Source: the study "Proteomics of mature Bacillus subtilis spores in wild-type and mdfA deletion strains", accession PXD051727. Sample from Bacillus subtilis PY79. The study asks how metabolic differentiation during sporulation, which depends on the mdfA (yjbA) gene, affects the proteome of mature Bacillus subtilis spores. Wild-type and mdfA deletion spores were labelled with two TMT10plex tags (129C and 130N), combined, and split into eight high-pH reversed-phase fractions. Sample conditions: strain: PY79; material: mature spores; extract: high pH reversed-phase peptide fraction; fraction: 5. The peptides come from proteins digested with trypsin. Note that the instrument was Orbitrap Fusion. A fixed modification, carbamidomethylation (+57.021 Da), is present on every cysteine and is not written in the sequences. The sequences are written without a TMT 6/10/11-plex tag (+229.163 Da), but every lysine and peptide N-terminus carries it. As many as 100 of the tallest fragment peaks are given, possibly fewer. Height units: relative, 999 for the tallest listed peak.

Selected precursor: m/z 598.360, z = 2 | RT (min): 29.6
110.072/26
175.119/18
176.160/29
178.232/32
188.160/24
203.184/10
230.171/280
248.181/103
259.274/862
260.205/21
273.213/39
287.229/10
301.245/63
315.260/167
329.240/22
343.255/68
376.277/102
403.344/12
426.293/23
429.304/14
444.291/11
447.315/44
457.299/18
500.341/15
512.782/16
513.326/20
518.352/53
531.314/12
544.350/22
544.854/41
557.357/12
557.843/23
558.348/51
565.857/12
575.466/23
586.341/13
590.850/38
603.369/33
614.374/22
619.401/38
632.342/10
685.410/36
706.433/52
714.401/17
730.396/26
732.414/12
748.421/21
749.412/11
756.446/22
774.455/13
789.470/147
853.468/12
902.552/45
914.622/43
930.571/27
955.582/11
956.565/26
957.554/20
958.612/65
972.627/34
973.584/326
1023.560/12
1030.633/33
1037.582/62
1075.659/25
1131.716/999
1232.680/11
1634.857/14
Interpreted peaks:
376.277	y_1 +K
447.315	y_2 +A
518.352	y_3 +A
619.401	y_4 +T
706.433	y_5 +S
853.468	y_6 +M(ox)
343.255	b_1 +I
749.412	b_5
429.304	y_2-H2O
500.341	y_3-H2O
789.470	y_6-CH4SO
426.293	b_2-CH4SO
513.326	b_3-CH4SO
614.374	b_4-CH4SO
685.410	b_5-CH4SO
756.446	b_6-CH4SO
315.260	a_1
230.171	intact tag
Ranked matches:
  IM(ox)STAAK | 90%
Chemical formula: C46[13C]8H96N10[15N]2O15S
Calculated monoisotopic mass: 1194.7048 Da
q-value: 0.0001
Precursor neutral mass: 1194.705 Da